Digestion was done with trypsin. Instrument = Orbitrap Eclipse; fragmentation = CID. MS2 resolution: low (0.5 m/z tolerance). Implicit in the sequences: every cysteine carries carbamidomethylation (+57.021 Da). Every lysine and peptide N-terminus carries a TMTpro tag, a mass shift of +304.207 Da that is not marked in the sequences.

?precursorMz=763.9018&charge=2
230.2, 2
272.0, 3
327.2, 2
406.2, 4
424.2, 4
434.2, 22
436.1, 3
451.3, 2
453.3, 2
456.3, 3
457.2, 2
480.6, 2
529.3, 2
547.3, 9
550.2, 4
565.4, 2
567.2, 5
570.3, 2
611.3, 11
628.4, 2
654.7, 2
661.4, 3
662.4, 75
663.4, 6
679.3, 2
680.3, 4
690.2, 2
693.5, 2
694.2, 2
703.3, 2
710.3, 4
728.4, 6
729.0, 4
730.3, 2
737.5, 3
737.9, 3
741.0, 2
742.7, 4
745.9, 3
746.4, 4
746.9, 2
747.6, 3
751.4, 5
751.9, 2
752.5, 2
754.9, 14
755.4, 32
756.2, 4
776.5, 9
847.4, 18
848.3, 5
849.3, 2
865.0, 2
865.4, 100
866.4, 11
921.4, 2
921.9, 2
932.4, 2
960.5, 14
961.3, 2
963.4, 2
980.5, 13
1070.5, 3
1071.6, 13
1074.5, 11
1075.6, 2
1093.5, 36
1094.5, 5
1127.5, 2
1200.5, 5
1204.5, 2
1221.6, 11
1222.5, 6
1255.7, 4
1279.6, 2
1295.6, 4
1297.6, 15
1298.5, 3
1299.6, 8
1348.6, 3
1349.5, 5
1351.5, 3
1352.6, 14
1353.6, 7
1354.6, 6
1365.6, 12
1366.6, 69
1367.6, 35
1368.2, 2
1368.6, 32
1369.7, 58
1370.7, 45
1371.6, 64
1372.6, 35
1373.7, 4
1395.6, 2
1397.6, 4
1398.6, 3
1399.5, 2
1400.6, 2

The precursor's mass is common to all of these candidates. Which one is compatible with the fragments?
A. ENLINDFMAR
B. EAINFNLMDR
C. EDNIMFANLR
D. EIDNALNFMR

Answer: D

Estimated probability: 0.99
What each peak is:
406.2,a1
434.2,b1
436.1,y3-NH3
453.3,y3
547.3,b2 or y9++
550.2,y4-NH3
567.2,y4
662.4,b3
680.3,y5
751.4,y6
754.9,prec-H2O++
776.5,b4
847.4,b5
865.4,y7
866.4,y7 M+1
960.5,b6
961.3,b6 M+1
980.5,y8
1074.5,b7
1093.5,y9
1094.5,y9 M+1
1221.6,b8
1222.5,b8 M+1
1352.6,b9
1353.6,b9 M+1